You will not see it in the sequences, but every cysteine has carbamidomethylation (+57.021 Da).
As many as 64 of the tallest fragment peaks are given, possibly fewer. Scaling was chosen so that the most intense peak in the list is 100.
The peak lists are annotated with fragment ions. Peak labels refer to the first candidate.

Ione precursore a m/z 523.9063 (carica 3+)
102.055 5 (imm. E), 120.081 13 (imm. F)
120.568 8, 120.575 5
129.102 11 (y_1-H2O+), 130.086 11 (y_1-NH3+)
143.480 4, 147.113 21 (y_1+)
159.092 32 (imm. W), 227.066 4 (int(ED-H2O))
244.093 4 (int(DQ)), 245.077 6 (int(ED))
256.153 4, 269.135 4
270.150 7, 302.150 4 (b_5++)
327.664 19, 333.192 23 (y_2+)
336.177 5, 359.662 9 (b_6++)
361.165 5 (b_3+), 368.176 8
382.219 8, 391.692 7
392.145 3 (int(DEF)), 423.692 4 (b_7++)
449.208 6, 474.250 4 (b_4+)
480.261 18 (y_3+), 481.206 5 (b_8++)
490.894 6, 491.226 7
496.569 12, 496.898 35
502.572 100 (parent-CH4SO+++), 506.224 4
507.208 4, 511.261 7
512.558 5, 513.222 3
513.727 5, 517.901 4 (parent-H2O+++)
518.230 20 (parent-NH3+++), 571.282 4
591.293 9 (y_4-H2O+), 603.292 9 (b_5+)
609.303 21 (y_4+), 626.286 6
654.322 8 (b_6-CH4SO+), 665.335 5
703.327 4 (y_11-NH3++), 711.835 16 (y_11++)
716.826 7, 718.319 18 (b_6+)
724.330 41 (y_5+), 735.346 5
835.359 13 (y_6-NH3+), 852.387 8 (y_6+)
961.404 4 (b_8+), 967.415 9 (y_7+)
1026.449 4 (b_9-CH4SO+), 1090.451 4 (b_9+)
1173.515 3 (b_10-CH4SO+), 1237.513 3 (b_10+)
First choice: M(+15.99)GRIEDQDEFWK [0.99]
Monoisotopic mass: 1568.6929 Da
Explained intensity: 71%
Bond coverage: 10 of 11
Source protein: Condensin complex subunit dpy-26 (dpy-26, G5EGE9)
Position in protein: 1195-1206
Species: Caenorhabditis elegans
Observed mass: 1568.697 Da

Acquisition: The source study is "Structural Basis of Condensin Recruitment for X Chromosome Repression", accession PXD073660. The sample originates from Caenorhabditis elegans. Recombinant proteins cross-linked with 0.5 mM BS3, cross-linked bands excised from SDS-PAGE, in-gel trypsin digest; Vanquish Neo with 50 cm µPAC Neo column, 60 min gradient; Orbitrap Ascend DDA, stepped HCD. Digest: trypsin. Acquisition was done on Orbitrap Ascend.